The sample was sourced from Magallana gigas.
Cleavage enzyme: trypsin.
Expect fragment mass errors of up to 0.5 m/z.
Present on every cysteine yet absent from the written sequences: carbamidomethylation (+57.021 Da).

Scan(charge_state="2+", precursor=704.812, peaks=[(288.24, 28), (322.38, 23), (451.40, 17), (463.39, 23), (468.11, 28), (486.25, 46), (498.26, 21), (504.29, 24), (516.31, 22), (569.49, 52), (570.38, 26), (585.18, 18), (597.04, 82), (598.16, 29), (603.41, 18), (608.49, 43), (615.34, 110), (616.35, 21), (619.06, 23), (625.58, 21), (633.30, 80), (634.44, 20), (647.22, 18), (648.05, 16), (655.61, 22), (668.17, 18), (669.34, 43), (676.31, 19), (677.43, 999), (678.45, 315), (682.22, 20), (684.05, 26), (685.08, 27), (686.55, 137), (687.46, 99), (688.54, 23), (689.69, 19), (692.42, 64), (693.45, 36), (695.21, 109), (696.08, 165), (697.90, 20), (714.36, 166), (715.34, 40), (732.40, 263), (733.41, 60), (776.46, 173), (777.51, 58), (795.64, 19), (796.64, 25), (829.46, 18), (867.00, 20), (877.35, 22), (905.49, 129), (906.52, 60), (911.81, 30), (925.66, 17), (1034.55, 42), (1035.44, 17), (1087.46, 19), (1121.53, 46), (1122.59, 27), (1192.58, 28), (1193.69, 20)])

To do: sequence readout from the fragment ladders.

The precursor ion at m/z 704.812 carries charge 2+, so its neutral mass is 1407.609 Da.

y fragments, read from the C-terminus, starting with one water and one proton (19.018):
y2 322.38: +303.36 = a gap (could be F + R, or M(+15.99) + R, in either order)
y 677.43: +355.05 = residues not identified by this step
y 776.46: +99.03 = V
y 905.49: +129.03 = E
y 1034.55: +129.06 = E
y 1121.53: +86.98 = S
y 1192.58: +71.05 = A
What is left from the last y ion to MH+: 216.04 = a gap (could be D + T, or E + S, in either order)

The b series is read from the N-terminus and starts from a proton (1.007):
b 288.24: +287.23 = a gap (could be M + R, or T + W, in either order)
b 504.29: +216.05 = a gap (could be D + T, or E + S, in either order)
b 633.30: +129.01 = E
b 732.40: +99.10 = V
b 829.46: +97.06 = P
b 1087.46: +258.00 = a gap consistent with E + E
The whole peptide (MH+ - H2O) lies 303.15 above the last b ion, matching a gap (could be F + R, or M(+15.99) + R, in either order)

Together the steps give <gap 216.04>ASEEVP<gap 258.00><gap 303.36>, with each open stretch written as its mass.

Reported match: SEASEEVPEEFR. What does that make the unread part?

216.04 Da is SE, whose residues add up to 216.075.
258.00 Da is EE, whose residues add up to 258.085.
303.36 Da is FR, whose residues add up to 303.170.
Peptide mass: 1407.615 Da (calculated).

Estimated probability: 99%
Ion assignments:
| m/z | ion |
|---|---|
| 288.24 | b3 |
| 322.38 | y2 |
| 486.25 | b5-H2O |
| 504.29 | b5 |
| 597.04 | y10++ |
| 615.34 | b6-H2O |
| 616.35 | b6-H2O M+1 |
| 633.30 | b6 |
| 634.44 | b6 M+1 |
| 677.43 | y5 |
| 678.45 | y5 M+1 |
| 696.08 | parent-H2O++ |
| 714.36 | b7-H2O |
| 715.34 | b7-H2O M+1 |
| 732.40 | b7 |
| 733.41 | b7 M+1 |
| 776.46 | y6 |
| 777.51 | y6 M+1 |
| 829.46 | b8 |
| 905.49 | y7 |
| 906.52 | y7 M+1 |
| 1034.55 | y8 |
| 1035.44 | y8 M+1 |
| 1087.46 | b10 |
| 1121.53 | y9 |
| 1122.59 | y9 M+1 |
| 1192.58 | y10 |
| 1193.69 | y10 M+1 |